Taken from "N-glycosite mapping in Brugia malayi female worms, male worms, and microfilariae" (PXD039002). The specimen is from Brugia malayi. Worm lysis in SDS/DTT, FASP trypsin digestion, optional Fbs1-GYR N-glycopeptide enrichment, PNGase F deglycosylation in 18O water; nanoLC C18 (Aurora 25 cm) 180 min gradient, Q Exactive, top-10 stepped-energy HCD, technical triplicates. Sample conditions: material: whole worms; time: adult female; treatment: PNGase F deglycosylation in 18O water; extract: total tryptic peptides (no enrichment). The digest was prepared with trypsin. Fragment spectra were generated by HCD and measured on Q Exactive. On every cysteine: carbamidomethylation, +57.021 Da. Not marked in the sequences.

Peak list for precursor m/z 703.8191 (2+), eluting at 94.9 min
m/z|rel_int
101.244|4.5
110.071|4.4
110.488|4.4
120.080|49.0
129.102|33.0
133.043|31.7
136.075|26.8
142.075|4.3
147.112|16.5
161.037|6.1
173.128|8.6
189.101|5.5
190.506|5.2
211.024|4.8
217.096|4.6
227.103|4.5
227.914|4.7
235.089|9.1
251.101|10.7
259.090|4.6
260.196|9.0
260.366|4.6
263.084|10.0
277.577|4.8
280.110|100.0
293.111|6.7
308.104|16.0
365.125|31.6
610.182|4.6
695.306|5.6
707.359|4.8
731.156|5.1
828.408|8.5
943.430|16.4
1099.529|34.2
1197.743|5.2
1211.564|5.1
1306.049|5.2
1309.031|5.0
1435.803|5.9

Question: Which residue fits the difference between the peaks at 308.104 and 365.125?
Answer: The spacing comes out at 57.021. That corresponds to glycine (G), residue mass 57.021.

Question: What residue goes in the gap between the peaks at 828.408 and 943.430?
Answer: The residue mass of aspartate (D) is 115.027, which matches the gap of 115.022.

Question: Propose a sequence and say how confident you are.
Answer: CFGVDYEEFLK
Chance of being right: 0.99

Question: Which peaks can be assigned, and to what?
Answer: imm. F at 120.080, y1-H2O at 129.102, a1 at 133.043, imm. Y at 136.075, y1 at 147.112, EE internal at 259.090, y2 at 260.196, a2 at 280.110, YE internal at 293.111, b2 at 308.104, b3 at 365.125, precursor-NH3++ at 695.306, y6 at 828.408, y7 at 943.430, y9 at 1099.529

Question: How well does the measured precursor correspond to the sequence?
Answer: Error in ppm: +0.9 (calculated m/z 703.8185).

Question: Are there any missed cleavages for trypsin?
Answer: No site was missed.

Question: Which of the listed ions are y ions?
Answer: y1, y2, y6, y7 and y9.

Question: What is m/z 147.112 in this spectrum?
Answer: The ion observed at m/z 147.112 is y1. It represents the last residue (K), charge 1+.